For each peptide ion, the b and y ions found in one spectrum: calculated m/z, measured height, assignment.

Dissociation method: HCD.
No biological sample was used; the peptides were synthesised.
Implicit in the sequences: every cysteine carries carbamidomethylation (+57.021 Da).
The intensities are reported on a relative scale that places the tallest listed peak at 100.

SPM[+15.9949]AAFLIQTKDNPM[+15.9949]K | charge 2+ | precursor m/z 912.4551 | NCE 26
147.11 11 <y1>
403.16 28 <b4>
474.20 100 <b5>
505.24 49 <y4>
621.27 46 <b6>
734.35 58 <b7>
847.44 43 <b8>
849.41 52 <y7>
977.47 77 <y8>
1090.56 80 <y9>
1203.64 65 <y10>
1204.64 56 <b11>
1319.67 23 <b12>
1350.71 50 <y11>

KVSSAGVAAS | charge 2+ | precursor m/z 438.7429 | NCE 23
106.05 44 <y1>
177.09 41 <y2>
228.17 7 <b2>
248.12 10 <y3>
315.18 11 <b7++>
347.19 5 <y4>
350.70 67 <b8++>
386.22 28 <b9++>
473.27 4 <b5>
530.29 8 <b6>
629.36 47 <b7>
649.32 3 <y8>
700.40 100 <b8>
748.38 2 <y9>
771.44 42 <b9>

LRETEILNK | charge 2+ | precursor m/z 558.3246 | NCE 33
147.11 80 <y1>
244.17 15 <y4++>
261.16 82 <y2>
374.24 19 <y3>
629.33 88 <b5>
742.41 100 <b6>
846.46 15 <y7>
855.49 100 <b7>
969.54 49 <b8>

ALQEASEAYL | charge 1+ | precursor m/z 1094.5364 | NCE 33
185.13 50 <b2>
295.17 18 <y2>
313.19 96 <b3>
442.23 100 <b4>
495.24 10 <y4>
513.27 57 <b5>
600.30 27 <b6>
729.34 14 <b7>
782.36 15 <y7>
800.38 17 <b8>